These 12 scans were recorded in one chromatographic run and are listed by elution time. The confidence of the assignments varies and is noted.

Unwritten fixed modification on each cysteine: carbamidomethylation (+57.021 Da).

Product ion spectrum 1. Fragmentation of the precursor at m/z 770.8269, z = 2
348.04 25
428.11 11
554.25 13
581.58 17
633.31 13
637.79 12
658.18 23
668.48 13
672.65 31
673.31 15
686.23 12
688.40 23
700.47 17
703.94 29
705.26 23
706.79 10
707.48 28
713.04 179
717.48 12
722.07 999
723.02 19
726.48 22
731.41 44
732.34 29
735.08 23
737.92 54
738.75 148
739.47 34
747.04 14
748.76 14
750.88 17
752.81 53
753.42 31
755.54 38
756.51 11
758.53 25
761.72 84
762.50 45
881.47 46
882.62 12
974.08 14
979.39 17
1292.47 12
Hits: {"AGFGTKGS[Phospho]SSSMTSR": 0.90, "AGFGTKGSS[Phospho]SSMTSR": 0.05}
Chemical formula: C58H98N19O26PS; Species: Mus musculus; Observed mass: 1539.639 Da
Peak assignments under the best match: y7 755.54; y9-H3PO4 881.47; y14-H2O²⁺ 726.48; b8-H3PO4 688.40; p-H3PO4²⁺ 722.07; p-H2O²⁺ 761.72; y7 isotope 756.51; y9-H3PO4 isotope 882.62

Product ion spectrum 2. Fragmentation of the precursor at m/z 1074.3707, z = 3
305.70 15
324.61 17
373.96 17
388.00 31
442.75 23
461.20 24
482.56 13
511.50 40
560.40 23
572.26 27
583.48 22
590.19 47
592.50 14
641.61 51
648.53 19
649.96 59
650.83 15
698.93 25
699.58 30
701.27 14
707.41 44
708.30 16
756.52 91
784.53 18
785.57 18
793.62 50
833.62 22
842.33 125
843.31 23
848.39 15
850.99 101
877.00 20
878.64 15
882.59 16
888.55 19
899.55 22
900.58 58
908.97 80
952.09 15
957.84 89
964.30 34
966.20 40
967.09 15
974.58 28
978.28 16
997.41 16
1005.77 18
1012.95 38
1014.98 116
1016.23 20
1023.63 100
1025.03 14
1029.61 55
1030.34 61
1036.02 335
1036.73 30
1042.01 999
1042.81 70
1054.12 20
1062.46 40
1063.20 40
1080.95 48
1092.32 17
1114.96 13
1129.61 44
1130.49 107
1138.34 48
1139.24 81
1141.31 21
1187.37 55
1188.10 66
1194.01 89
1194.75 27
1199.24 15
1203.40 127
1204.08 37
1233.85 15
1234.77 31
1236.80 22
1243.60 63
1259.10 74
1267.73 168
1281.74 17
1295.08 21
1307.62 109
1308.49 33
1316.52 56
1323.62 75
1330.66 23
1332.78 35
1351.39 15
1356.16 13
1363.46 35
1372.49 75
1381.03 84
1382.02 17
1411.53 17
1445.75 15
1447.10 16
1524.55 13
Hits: {"[Gln->pyro-Glu]-QGYEEEEDDDDDDGDDDS[Phospho]TEHVHQAHR": 0.80, "[Gln->pyro-Glu]-QGYEEEEDDDDDDGDDDST[Phospho]EHVHQAHR": 0.20}
Species: Mus musculus; Observed mass: 3220.090 Da
Peak assignments under the best match: y7²⁺ 442.75; y11²⁺ 698.93; y12²⁺ 756.52; y14²⁺ 842.33; y16²⁺ 957.84; y17²⁺ 1014.98; y20²⁺ 1187.37; y22²⁺ 1316.52; y23²⁺ 1381.03; b4 461.20; b5 590.19; y11-H3PO4²⁺ 649.96; y12-H3PO4²⁺ 707.41; y14-H3PO4²⁺ 793.62; y15-H3PO4²⁺ 850.99; y18-H3PO4²⁺ 1023.63; y19-H3PO4²⁺ 1080.95; y20-H3PO4²⁺ 1138.34; y21-H3PO4²⁺ 1203.40; y22-H3PO4²⁺ 1267.73; b5-H2O 572.26; p-H3PO4³⁺ 1042.01

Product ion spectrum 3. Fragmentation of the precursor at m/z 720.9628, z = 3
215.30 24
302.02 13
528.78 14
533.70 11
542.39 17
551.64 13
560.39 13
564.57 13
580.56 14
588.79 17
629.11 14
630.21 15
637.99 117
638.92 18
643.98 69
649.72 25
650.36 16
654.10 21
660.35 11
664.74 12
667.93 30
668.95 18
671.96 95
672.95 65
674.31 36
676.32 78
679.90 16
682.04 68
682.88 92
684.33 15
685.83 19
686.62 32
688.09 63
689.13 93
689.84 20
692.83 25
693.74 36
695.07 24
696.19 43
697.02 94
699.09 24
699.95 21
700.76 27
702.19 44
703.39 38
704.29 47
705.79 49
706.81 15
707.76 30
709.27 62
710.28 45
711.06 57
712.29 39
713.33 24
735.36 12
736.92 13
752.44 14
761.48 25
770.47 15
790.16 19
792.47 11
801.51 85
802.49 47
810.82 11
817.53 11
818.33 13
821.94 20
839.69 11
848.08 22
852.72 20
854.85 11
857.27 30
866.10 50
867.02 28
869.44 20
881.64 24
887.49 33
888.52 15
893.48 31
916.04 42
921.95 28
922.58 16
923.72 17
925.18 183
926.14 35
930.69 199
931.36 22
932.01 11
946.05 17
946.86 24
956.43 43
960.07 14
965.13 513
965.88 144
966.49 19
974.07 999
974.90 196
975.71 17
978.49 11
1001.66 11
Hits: {"AAQS[Phospho]PQQHSSGDPTEEESPV": 0.55, "AAQSPQQHSS[Phospho]GDPTEEESPV": 0.20, "AAQSPQQHS[Phospho]SGDPTEEESPV": 0.20}
Species: Mus musculus; Observed mass: 2159.867 Da
Peak assignments under the best match: y6 689.13; y8 887.49; b12²⁺ 637.99; b15²⁺ 801.51; b17²⁺ 930.69; b18²⁺ 974.07; y8-H2O 869.44; b14-H3PO4²⁺ 688.09; b17-H3PO4²⁺ 881.64; b18-H3PO4²⁺ 925.18; b18-H2O²⁺ 965.13; y8 isotope 888.52

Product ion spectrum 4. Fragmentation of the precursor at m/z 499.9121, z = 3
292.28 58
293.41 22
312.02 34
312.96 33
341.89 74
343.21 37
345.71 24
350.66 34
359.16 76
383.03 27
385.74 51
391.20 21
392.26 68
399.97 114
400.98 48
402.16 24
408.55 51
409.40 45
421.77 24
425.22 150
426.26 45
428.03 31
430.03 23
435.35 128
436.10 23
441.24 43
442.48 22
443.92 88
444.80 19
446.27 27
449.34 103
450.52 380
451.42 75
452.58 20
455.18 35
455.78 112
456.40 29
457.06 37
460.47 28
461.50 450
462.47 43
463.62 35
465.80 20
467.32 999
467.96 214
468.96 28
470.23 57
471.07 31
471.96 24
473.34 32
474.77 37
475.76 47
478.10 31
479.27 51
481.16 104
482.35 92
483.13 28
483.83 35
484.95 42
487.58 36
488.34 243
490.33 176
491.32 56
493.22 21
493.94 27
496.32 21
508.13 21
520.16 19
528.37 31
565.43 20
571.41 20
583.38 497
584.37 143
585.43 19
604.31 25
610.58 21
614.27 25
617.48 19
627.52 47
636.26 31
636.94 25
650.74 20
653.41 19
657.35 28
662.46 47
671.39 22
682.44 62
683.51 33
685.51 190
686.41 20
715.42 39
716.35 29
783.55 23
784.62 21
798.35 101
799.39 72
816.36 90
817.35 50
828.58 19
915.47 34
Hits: {"KGSS[Phospho]FQTVSALHR": 0.50, "KGS[Phospho]SFQTVSALHR": 0.50}
Observed mass: 1496.714 Da
Peak assignments under the best match: y3 425.22; y4 496.32; y5 583.38; y6 682.44; y7 783.55; y12²⁺ 685.51; b7 816.36; b8 915.47; b6-H3PO4 617.48; b7-H2O 798.35; b7-H2O²⁺ 399.97; b8-H2O²⁺ 449.34; b10-H3PO4²⁺ 488.34; p-H3PO4³⁺ 467.32; y3 isotope 426.26; y5 isotope 584.37; y6 isotope 683.51

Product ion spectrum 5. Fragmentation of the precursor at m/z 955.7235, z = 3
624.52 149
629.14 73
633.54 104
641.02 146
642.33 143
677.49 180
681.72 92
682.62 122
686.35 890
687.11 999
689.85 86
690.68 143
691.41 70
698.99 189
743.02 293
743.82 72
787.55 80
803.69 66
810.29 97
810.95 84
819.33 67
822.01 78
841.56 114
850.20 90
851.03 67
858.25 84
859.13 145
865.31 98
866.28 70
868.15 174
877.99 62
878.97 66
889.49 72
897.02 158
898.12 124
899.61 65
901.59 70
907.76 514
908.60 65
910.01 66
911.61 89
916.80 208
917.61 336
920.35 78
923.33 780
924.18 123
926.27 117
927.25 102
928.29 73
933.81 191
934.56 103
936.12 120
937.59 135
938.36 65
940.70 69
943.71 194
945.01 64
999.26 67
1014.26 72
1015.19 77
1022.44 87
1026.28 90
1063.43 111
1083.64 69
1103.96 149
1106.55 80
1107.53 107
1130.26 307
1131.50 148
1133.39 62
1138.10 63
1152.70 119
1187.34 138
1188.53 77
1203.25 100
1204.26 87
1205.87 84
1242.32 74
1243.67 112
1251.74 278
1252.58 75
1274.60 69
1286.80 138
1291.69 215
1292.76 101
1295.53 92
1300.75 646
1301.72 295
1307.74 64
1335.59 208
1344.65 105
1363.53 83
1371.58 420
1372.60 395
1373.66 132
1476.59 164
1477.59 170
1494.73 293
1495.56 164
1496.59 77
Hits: {"SRTLS[Phospho]QS[Phospho]SESGTLPSGPPGHTM[Oxidation]EVSC": 0.15, "S[Phospho]RTLS[Phospho]QSSESGTLPSGPPGHTM[Oxidation]EVSC": 0.10, "SRTLSQS[Phospho]S[Phospho]ESGTLPSGPPGHTM[Oxidation]EVSC": 0.10, "SRTLS[Phospho]QSS[Phospho]ESGTLPSGPPGHTM[Oxidation]EVSC": 0.10, "another sequence or form": 0.55}
Observed mass: 2864.149 Da
Peak assignments under the best match: y10 1130.26; y11 1187.34; y12 1274.60; y13 1371.58; y13²⁺ 686.35; y14²⁺ 743.02; y16²⁺ 822.01; y17²⁺ 865.31; b7 920.35; b12²⁺ 691.41; b13 1494.73; b24²⁺ 1300.75; b12-H2O 1363.53; b12-H3PO4²⁺ 642.33; b13-H3PO4²⁺ 698.99; b16-H3PO4²⁺ 819.33; b19-H3PO4²⁺ 945.01; b11²⁺ or y5 641.02; b17-H3PO4²⁺ or b16²⁺ 868.15; b17²⁺ or b18-H3PO4²⁺ 916.80; p-H3PO4³⁺ 923.33; y11 isotope 1188.53; y13 isotope 1372.60; b13 isotope 1495.56

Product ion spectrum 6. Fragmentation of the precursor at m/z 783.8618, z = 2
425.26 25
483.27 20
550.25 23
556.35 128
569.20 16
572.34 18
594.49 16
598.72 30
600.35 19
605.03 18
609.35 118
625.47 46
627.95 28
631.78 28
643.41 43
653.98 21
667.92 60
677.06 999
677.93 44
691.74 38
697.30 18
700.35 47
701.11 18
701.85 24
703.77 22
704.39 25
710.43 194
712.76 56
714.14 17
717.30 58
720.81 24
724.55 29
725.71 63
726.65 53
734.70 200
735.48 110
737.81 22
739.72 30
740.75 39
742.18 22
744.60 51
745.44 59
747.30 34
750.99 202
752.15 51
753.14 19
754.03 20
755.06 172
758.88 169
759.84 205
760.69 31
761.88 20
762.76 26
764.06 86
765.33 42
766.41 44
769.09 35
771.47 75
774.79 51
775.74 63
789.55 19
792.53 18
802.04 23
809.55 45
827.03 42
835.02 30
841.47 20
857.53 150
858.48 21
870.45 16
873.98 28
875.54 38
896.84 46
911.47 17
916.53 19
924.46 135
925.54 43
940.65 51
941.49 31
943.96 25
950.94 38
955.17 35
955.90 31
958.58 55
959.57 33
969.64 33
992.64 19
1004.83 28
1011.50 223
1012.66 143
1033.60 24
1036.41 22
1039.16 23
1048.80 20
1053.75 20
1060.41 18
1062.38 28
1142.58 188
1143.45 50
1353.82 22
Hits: {"VDPIMSDVTPTS[Phospho]PK": 0.90, "VDPIMSDVTPT[Phospho]SPK": 0.10}
Chemical formula: C64H108N15O26PS; Species: Mus musculus; Observed mass: 1565.709 Da
Peak assignments under the best match: y5 609.35; y6 710.43; y7 809.55; y8 924.46; y9 1011.50; y10 1142.58; y12²⁺ 677.06; y13²⁺ 734.70; b4 425.26; b5 556.35; b6 643.41; b8 857.53; b9 958.58; b6-H2O 625.47; b8 isotope 858.48; y8 isotope 925.54; b9 isotope 959.57; y9 isotope 1012.66; y10 isotope 1143.45

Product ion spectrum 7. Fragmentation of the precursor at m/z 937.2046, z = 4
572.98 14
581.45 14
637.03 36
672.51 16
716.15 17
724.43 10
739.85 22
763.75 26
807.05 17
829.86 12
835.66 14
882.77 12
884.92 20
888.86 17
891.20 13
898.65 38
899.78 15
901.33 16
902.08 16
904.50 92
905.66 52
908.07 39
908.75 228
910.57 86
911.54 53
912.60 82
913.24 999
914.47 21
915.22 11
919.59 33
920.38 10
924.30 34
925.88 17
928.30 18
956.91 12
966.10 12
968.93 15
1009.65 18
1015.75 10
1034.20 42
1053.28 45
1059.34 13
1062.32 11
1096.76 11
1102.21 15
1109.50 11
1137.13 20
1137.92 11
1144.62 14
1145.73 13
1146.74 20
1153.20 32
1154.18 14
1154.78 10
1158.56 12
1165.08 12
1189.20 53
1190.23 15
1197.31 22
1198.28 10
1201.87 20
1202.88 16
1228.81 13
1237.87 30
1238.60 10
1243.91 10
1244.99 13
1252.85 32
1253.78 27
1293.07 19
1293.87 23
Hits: {"RTPLPSEEPHQASLSSTLQRPSSLSSQQSWS[Phospho]TR": 0.30, "RTPLPSEEPHQASLSSTLQRPSSLSSQQS[Phospho]WSTR": 0.30, "RTPLPSEEPHQASLSSTLQRPSSLSS[Phospho]QQSWSTR": 0.10, "RTPLPSEEPHQASLSSTLQRPSSLSSQQSWST[Phospho]R": 0.10, "another sequence or form": 0.20}
Observed mass: 3744.789 Da
Peak assignments under the best match: y22²⁺ 1237.87; b11²⁺ 637.03; y19-H3PO4²⁺ 1053.28; y21-H3PO4²⁺ 1153.20; y23-H3PO4²⁺ 1252.85; p-H3PO4⁴⁺ 912.60

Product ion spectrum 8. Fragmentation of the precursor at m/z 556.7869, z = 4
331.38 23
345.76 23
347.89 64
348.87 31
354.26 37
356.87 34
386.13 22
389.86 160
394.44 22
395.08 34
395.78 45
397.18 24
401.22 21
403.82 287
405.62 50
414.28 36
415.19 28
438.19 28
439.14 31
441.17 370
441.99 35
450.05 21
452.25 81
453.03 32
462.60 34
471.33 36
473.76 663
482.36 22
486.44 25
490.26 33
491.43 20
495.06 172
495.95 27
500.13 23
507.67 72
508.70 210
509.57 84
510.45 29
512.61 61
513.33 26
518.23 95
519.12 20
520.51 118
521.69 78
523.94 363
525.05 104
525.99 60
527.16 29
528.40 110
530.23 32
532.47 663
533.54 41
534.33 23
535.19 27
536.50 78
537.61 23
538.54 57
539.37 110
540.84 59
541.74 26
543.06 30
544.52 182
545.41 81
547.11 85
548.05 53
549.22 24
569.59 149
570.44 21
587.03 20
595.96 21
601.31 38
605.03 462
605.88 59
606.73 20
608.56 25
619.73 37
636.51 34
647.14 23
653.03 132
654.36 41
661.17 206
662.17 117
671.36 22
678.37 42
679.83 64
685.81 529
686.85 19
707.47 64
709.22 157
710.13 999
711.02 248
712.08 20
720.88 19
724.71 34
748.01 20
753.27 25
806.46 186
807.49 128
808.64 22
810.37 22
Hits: {"VAAGHELQPLAIVDQRPSS[Phospho]R": 0.50, "VAAGHELQPLAIVDQRPS[Phospho]SR": 0.45}
Species: Mus musculus; Observed mass: 2223.118 Da
Peak assignments under the best match: y6 810.37; y10²⁺ 605.03; y12²⁺ 710.13; y12³⁺ 473.76; y18³⁺ 685.81; b7 678.37; b8 806.46; b9²⁺ 452.25; b10²⁺ 508.70; b11²⁺ 544.52; y9-H3PO4²⁺ 520.51; b8²⁺ or y10³⁺ 403.82; y12-H3PO4³⁺ or y11³⁺ 441.17; y12-H3PO4²⁺ or y11²⁺ 661.17; p-H3PO4⁴⁺ 532.47

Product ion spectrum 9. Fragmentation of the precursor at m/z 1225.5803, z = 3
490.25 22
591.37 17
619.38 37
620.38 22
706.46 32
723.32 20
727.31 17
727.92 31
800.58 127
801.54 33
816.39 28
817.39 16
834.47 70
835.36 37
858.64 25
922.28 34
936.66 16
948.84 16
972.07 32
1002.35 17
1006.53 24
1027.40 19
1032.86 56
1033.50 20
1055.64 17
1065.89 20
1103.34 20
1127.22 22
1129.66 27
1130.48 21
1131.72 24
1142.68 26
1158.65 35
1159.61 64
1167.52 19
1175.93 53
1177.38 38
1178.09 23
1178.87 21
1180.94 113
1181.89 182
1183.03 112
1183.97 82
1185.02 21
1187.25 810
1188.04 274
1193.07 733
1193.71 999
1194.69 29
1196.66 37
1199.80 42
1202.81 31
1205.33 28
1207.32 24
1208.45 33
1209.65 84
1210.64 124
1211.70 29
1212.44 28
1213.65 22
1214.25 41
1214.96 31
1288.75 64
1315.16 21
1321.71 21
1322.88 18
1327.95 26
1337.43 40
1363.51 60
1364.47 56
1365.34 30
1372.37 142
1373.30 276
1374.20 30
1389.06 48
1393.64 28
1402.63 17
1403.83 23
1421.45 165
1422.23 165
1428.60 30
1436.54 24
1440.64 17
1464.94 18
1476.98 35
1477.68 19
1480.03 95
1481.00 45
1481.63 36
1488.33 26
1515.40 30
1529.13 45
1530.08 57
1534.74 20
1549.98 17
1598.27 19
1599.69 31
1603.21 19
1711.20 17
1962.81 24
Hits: {"[Gln->pyro-Glu]-QSPWHSQPAGVYAS[Phospho]SSVQDFSRPPPQLLSTSNR": 0.40, "[Gln->pyro-Glu]-QSPWHSQPAGVYASS[Phospho]SVQDFSRPPPQLLSTSNR": 0.25, "[Gln->pyro-Glu]-QSPWHSQPAGVYASSS[Phospho]VQDFSRPPPQLLSTSNR": 0.20, "another sequence or form": 0.15}
Species: Mus musculus; Observed mass: 3673.719 Da
Peak assignments under the best match: y11 1209.65; y14²⁺ 800.58; y24²⁺ 1337.43; y26²⁺ 1421.45; b5 619.38; b7 834.47; b11 1158.65; y28-H3PO4²⁺ 1480.03; b7-H2O 816.39; y26-H3PO4²⁺ or y25²⁺ 1372.37; p-H3PO4³⁺ 1193.07; b7-H2O isotope 817.39; b7 isotope 835.36

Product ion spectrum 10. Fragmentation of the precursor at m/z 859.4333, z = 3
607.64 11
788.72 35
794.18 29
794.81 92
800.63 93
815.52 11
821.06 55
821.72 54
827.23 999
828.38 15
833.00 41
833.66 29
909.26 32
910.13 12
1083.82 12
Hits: {"RRS[Phospho]LS[Phospho]PTYIELMRPVSELIR": 0.30, "RRSLS[Phospho]PTYIELMRPVS[Phospho]ELIR": 0.10, "RRSLS[Phospho]PT[Phospho]YIELMRPVSELIR": 0.05, "another sequence or form": 0.55}
Observed mass: 2575.278 Da
Peak assignments under the best match: y15²⁺ 909.26; b13-H3PO4²⁺ 833.66; p-H3PO4³⁺ 827.23

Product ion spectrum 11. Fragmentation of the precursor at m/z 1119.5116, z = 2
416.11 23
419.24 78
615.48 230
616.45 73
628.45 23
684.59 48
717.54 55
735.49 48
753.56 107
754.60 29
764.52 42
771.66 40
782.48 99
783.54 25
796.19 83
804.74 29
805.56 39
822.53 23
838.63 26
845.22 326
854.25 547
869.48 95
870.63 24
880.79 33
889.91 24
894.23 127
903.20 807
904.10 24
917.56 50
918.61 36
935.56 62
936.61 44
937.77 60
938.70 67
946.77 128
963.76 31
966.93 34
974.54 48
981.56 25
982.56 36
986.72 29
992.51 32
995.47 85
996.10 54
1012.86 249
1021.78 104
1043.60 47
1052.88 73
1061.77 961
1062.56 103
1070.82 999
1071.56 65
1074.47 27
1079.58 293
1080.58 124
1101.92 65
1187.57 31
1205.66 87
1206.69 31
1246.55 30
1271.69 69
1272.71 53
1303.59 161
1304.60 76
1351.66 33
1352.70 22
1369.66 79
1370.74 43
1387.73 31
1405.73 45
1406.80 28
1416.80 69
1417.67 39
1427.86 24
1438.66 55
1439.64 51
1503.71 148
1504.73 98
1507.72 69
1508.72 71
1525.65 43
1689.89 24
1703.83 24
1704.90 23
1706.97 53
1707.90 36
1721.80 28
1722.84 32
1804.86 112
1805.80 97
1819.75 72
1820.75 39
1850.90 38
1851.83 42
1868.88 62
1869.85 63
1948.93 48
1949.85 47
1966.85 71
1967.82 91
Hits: {"TFGGAPGFSLGS[Phospho]PLSS[Phospho]PVFPR": 0.98}
Chemical formula: C97H146N24O33P2; Species: Mus musculus; Observed mass: 2237.009 Da
Peak assignments: y3 419.24; y5 615.48; y6 782.48; y7 869.48; y8 982.56; y9 1079.58; y10 1246.55; y11 1303.59; y12 1416.80; y13 1503.71; y16 1804.86; y16²⁺ 903.20; y19²⁺ 995.47; b8 735.49; b9 822.53; b10 935.56; b11 992.51; b14 1369.66; b18 1819.75; b19 1966.85; y9-H3PO4 981.56; y11-H3PO4 1205.66; y13-H3PO4 1405.73; y15-H2O 1689.89; y16-H3PO4 1706.97; y16-H2O²⁺ 894.23; y19-H3PO4²⁺ 946.77; b10-H2O 917.56; b11-H2O 974.54; b14-H3PO4 1271.69; b14-H2O 1351.66; b15-H2O 1438.66; b16-H3PO4 1525.65; b18-H3PO4 1721.80; b19-H3PO4 1868.88; b19-H2O 1948.93; y16-H3PO4²⁺ or y15²⁺ 854.25; p-H3PO4²⁺ 1070.82; y5 isotope 616.45; y6 isotope 783.54; y7 isotope 870.63; b10-H2O isotope 918.61; b10 isotope 936.61; y9 isotope 1080.58; y11-H3PO4 isotope 1206.69; b14-H3PO4 isotope 1272.71; y11 isotope 1304.60; b14-H2O isotope 1352.70; b14 isotope 1370.74; y13-H3PO4 isotope 1406.80; y12 isotope 1417.67; b15-H2O isotope 1439.64; y13 isotope 1504.73; b18-H3PO4 isotope 1722.84; y16 isotope 1805.80; b18 isotope 1820.75; b19-H3PO4 isotope 1869.85; b19-H2O isotope 1949.85; b19 isotope 1967.82

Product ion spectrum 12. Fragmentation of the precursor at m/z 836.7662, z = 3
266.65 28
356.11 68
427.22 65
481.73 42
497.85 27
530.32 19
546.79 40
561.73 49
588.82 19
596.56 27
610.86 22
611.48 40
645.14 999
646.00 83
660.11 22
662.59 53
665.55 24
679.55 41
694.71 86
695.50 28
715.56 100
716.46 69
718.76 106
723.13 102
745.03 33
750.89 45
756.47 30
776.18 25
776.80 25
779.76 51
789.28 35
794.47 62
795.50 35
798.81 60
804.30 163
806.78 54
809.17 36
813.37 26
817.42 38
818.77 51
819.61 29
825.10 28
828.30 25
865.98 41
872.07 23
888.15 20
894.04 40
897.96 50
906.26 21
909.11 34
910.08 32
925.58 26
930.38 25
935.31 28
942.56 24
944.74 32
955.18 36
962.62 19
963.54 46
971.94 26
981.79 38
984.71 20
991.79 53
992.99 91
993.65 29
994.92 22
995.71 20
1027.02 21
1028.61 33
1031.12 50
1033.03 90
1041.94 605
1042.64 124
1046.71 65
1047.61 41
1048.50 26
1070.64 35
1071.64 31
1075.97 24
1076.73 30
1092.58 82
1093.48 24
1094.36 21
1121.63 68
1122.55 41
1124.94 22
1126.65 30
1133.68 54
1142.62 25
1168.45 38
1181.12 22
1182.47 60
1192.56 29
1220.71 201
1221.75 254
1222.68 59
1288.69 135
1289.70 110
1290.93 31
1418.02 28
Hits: {"[Gln->pyro-Glu]-QFPAPPASATLGVPVS[Phospho]PLPATEGLK": 0.99}
Chemical formula: C113H179N26O36P; Species: Mus musculus; Observed mass: 2507.277 Da
Peak assignments: y7 715.56; y9 925.58; y10 1092.58; y12 1288.69; y12²⁺ 645.14; y13²⁺ 694.71; y14²⁺ 723.13; y18²⁺ 909.11; y20²⁺ 992.99; y21²⁺ 1041.94; b3 356.11; b4 427.22; b12 1121.63; b13 1220.71; b13²⁺ 610.86; y10-H3PO4²⁺ 497.85; y21-NH3²⁺ or y21-H2O²⁺ 1033.03; p-H3PO4³⁺ 804.30; y10 isotope 1093.48; b12 isotope 1122.55; y12 isotope 1289.70

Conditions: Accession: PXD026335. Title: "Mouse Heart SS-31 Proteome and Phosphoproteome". The sample analysed here came from Mus musculus. Hearts ground in liquid nitrogen, lysed in 8 M urea, reduced, alkylated and trypsin-digested, then desalted on tC18. Phosphopeptides enriched by Fe-IMAC; nanoLC C18 90 min gradient on an Orbitrap Velos, top-20 CID data-dependent acquisition. Sample conditions: material: heart; extract: phosphopeptide enrichment (Fe-IMAC); method: LTQ Orbitrap Velos, CID ion trap MS/MS. The proteins were cleaved with trypsin. Fragmentation technique: CID. Fragment m/z values are accurate only to about 0.5.